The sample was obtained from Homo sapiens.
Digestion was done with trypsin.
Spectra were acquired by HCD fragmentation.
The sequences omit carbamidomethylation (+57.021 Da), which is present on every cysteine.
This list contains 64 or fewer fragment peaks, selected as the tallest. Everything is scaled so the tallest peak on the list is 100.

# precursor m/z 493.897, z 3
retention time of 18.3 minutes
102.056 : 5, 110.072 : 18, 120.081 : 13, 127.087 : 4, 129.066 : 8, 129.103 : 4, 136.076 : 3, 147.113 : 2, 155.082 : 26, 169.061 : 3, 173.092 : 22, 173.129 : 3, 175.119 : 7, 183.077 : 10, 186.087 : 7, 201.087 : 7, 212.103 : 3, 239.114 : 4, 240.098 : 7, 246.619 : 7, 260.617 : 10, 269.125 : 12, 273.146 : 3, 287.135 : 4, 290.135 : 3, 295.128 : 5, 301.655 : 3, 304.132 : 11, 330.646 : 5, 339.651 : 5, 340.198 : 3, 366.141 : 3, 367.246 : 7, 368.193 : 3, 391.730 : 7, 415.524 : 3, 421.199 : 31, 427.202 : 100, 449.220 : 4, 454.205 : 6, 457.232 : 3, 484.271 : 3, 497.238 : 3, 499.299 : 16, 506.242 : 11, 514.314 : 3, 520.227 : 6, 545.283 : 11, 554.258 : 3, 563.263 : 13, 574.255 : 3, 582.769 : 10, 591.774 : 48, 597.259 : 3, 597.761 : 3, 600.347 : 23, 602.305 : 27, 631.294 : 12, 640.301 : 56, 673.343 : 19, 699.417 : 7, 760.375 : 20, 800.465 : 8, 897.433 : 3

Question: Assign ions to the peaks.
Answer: y1 (175.119), y4 (545.283), y4++ (273.146), y5 (602.305), y5++ (301.655), y6 (673.343), y7 (760.375), y8 (897.433), y8++ (449.220), y10++ (506.242), y11++ (563.263), y12++ (591.774), y13++ (640.301), y13+++ (427.202), b2 (201.087), y10-H2O++ (497.238), y11-H2O++ (554.258), y12-H2O++ (582.769), y13-H2O++ (631.294), b2-H2O (183.077), a1 (102.056), a2 (173.092), internal-PG-CO (127.087), internal-AG (129.066), internal-PG (155.082), internal-PGN (269.125), internal-PGNGGH (520.227), imm(H) (110.072)

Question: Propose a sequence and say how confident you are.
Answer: EAPGNGGHSAGPSWR
Assignment confidence: 99%